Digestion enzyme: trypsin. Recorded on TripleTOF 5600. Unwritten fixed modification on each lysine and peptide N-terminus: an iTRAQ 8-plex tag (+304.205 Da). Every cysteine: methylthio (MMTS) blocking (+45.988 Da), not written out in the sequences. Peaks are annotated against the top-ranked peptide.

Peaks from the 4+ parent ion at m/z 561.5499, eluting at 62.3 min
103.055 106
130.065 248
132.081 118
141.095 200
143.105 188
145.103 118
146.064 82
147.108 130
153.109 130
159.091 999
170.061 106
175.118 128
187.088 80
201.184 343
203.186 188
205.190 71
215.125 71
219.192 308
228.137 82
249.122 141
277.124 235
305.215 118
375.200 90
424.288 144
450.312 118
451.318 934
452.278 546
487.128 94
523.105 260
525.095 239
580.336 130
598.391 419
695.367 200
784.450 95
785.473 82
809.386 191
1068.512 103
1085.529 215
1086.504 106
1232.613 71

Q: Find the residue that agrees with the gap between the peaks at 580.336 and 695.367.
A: Taking the difference yields 115.031, in agreement with aspartate (D), residue mass 115.027.

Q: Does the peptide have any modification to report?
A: No, nothing to report.

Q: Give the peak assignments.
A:
y1 +K	451.318
y2 +F	598.391
y3 +W	784.450
b1 +F	452.278
b2 +Q	580.336
b3 +D	695.367
b6 +NFE	1085.529
b7 +F	1232.613
b6-17	1068.512
a1	424.288
int. FVQ	375.200
Imm-W	159.091

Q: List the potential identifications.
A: FQDNFEFVQWFK - 99%

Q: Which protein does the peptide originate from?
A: Microtubule-associated protein RP/EB family member 1 (MAPRE1, Q15691), residues 101 to 112.